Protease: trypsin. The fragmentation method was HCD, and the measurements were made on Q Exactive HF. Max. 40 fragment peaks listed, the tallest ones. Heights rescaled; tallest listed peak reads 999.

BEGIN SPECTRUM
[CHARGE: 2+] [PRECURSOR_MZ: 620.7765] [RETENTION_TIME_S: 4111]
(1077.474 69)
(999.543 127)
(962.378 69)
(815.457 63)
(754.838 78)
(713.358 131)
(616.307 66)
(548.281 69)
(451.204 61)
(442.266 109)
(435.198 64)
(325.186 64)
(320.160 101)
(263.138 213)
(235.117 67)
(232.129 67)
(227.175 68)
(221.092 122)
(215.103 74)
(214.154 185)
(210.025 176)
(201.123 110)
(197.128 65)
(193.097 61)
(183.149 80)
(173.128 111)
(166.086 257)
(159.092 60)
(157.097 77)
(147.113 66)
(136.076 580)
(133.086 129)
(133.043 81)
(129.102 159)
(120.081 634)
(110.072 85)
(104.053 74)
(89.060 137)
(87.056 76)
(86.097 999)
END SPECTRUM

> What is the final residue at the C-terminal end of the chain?
Phenylalanine (F).

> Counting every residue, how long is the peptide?
A total of 10 residues.

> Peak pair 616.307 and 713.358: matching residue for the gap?
The separation is 97.051, consistent with proline (P) at residue mass 97.053.

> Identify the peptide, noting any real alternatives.
YGFC[+57.0215]PHEALF [secure]

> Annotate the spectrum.
- imm. L/I, 86.10
- imm. H, 110.07
- imm. F, 120.08
- imm. C(cam), 133.04
- imm. Y, 136.08
- y1, 166.09
- a2, 193.10
- b2, 221.09
- int PH, 235.12
- int PHEA, 435.20
- int PHEAL, 548.28
- y5, 616.31
- y6, 713.36
- b8, 962.38
- y9, 1077.47

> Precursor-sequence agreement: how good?
Calculation gives m/z 620.7764, hence an error of +0.1 ppm.

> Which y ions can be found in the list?
y1, y5, y6 and y9.